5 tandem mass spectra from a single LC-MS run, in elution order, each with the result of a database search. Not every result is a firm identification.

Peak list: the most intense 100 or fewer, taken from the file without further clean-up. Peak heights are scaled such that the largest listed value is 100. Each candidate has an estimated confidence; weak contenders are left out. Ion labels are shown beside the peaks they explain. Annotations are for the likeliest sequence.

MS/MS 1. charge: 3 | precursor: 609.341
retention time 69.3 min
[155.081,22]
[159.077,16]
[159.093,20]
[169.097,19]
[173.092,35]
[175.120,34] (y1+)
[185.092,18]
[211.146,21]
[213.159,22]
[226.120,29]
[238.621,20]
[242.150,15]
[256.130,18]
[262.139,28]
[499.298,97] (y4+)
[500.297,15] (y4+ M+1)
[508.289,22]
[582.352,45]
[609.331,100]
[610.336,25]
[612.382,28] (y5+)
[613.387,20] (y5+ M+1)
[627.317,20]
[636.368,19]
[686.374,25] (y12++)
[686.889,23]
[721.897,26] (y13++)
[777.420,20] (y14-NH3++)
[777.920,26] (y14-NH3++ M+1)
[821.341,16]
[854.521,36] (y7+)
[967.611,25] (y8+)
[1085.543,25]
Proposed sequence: AALQATTSDINKLPQVR
Posterior probability: 90%
Intensity explained: 38%
Backbone bonds with an ion: 7 of 16

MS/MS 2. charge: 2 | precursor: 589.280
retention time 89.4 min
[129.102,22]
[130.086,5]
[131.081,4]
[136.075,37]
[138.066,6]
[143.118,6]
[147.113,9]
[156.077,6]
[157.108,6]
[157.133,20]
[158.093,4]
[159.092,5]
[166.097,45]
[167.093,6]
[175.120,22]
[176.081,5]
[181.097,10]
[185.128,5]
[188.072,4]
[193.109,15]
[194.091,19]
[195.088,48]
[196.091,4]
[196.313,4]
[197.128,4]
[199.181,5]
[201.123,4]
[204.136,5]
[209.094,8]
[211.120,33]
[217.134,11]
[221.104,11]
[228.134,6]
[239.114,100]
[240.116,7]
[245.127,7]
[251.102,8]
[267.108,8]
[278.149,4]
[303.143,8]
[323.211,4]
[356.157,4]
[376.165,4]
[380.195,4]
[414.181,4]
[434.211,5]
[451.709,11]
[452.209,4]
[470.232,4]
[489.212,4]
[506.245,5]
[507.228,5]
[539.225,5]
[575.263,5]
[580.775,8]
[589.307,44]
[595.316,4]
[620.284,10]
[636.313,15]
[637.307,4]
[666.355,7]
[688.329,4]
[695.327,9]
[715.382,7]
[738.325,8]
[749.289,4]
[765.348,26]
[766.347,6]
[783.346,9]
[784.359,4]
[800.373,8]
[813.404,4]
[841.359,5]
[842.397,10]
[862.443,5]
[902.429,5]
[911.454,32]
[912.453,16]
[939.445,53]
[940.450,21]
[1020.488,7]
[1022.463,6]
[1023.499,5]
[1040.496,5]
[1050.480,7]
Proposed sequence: unknown

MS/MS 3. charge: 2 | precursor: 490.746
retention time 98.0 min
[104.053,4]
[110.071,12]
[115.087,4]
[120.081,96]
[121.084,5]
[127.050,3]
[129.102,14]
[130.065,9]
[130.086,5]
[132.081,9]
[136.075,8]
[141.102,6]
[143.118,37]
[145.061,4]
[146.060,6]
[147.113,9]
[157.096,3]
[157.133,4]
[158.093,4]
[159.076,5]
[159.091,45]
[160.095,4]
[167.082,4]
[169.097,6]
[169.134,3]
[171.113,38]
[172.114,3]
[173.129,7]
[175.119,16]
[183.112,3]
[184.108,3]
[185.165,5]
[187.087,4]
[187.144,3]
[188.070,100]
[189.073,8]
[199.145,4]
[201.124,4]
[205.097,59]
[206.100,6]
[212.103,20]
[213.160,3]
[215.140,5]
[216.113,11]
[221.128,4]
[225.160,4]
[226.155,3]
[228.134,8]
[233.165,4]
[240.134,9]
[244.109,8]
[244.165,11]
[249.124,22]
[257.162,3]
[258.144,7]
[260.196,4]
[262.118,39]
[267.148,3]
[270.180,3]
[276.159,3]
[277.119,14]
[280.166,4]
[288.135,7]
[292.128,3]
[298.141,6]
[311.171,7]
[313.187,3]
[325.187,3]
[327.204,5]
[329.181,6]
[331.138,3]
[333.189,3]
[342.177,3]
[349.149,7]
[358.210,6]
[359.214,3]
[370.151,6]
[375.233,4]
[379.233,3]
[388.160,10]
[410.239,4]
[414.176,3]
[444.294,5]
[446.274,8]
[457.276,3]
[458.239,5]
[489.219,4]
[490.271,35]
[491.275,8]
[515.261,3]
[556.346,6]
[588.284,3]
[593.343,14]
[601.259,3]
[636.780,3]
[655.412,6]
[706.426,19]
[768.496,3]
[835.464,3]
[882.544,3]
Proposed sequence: no confident match

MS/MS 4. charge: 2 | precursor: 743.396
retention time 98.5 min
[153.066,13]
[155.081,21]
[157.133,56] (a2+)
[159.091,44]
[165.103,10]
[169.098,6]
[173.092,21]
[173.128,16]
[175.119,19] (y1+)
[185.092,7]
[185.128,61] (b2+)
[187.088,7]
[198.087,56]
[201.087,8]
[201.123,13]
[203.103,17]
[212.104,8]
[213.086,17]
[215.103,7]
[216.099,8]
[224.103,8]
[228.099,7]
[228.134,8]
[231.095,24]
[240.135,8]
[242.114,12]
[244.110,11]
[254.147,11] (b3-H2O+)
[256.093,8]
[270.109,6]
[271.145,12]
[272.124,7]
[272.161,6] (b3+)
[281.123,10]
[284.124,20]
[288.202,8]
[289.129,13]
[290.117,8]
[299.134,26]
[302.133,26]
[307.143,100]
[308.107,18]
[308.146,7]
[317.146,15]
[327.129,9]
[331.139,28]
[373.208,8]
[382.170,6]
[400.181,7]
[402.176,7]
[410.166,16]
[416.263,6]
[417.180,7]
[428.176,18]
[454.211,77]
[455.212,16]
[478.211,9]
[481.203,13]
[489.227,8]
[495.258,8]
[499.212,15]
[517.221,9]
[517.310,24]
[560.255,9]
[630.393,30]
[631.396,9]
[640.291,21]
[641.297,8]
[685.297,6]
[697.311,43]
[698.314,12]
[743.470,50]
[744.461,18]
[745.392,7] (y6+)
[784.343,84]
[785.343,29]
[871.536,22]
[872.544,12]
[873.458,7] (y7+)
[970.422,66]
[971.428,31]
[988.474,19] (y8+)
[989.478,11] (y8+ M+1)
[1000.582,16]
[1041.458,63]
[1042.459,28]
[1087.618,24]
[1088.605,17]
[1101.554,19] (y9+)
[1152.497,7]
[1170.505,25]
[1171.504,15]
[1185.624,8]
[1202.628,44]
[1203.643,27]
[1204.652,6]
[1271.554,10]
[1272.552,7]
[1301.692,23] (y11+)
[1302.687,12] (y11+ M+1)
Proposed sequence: ALSLLDQAQELER
Posterior probability: 70%
Likely interfering peptide: GSATEAWSGWFC[+57.0215]K (2+), giving 216.099 b3+, 307.143 y2+, 317.146 b4+, 454.211 y3+, 640.291 y4+, 697.311 y5+, 784.343 y6+, 970.422 y7+, 1041.458 y8+, 1170.505 y9+, 1271.554 y10+

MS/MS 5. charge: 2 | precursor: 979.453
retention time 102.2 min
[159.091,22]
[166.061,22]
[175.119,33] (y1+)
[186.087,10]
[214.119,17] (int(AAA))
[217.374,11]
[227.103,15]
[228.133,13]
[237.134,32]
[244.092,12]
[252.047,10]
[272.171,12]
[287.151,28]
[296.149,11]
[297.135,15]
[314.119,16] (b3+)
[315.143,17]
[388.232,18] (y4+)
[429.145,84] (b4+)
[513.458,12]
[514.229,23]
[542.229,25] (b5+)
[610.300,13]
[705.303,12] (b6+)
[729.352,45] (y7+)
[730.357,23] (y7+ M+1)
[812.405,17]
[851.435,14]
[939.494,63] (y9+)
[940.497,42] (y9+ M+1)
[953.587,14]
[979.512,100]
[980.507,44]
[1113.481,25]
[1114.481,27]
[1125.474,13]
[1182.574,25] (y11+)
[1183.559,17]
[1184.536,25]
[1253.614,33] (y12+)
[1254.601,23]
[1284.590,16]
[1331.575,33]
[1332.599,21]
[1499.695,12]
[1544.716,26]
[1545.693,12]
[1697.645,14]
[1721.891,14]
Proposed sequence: [-17.0265]-QMADLYANEPIPEDAAAR
Posterior probability: 98%
Intensity explained: 37%
Backbone bonds with an ion: 9 of 17

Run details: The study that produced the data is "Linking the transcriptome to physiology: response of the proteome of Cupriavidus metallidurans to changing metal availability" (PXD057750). The sample material stems from Cupriavidus metallidurans CH34. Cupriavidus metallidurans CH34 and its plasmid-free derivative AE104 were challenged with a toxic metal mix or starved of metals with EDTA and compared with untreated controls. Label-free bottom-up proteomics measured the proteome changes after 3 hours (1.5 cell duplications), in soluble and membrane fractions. Recorded for this sample: medium: Tris-buffered mineral salt medium with sodium gluconate. Proteins were subjected to digestion with trypsin. These are HCD spectra acquired on Orbitrap Exploris 480.